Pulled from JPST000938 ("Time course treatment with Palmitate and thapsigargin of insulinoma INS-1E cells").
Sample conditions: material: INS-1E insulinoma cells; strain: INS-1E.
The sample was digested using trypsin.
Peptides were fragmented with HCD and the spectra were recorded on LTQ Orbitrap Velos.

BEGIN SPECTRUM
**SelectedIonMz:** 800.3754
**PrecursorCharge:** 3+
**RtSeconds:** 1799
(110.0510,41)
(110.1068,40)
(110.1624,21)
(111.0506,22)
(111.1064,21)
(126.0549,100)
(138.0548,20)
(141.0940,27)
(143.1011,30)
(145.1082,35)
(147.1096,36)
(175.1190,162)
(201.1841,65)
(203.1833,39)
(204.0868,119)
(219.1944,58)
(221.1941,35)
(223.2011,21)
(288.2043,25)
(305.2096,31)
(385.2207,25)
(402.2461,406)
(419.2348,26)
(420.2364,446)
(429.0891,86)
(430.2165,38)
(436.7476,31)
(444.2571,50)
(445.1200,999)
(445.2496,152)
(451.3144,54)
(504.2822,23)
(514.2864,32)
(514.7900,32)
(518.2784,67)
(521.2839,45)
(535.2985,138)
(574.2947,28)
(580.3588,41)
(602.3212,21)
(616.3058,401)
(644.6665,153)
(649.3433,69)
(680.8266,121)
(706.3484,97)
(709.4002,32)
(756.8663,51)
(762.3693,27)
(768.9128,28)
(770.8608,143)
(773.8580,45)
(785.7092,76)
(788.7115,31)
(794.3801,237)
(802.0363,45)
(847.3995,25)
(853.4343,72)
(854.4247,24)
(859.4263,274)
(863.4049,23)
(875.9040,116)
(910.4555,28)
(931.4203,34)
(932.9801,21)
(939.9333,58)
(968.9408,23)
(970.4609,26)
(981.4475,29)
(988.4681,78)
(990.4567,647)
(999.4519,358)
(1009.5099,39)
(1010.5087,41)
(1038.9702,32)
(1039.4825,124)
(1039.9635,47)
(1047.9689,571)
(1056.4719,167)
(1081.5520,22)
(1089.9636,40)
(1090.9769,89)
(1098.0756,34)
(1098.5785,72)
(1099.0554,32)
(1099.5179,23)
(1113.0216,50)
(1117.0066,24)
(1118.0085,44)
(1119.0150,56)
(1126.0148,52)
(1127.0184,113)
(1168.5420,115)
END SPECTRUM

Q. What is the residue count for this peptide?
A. Residue count: 19.

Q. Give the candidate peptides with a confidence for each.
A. (+304.21)-DTQGFGEESREPSTGDNIR
Match confidence: very likely

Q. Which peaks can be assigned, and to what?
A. 175.12 is y(1); 288.20 is y(2); 305.21 is whole tag; 385.22 is y(3)-NH3; 402.25 is y(3); 420.24 is b(1); 430.22 is y(8)(2+); 521.28 is b(2); 574.29 is y(5); 616.31 is y(11)(2+); 649.34 is b(3); 680.83 is y(12)(2+); 762.37 is y(7); 770.86 is b(11)(2+); 773.86 is y(14)(2+); 794.38 is parent-H2O(3+); 847.40 is y(15)(2+); 853.43 is b(5); 854.42 is b(5) M+1; 859.43 is y(8); 875.90 is y(16)(2+); 910.46 is b(6); 931.42 is y(17)-NH3(2+); 939.93 is y(17)(2+); 970.46 is y(9)-H2O; 981.45 is y(18)-H2O(2+); 988.47 is y(9); 990.46 is y(18)(2+); 999.45 is b(16)(2+); 1047.97 is b(17)-NH3(2+); 1056.47 is b(17)(2+); 1113.02 is b(18)(2+); 1168.54 is b(8)

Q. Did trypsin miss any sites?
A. The peptide has 1, after R10.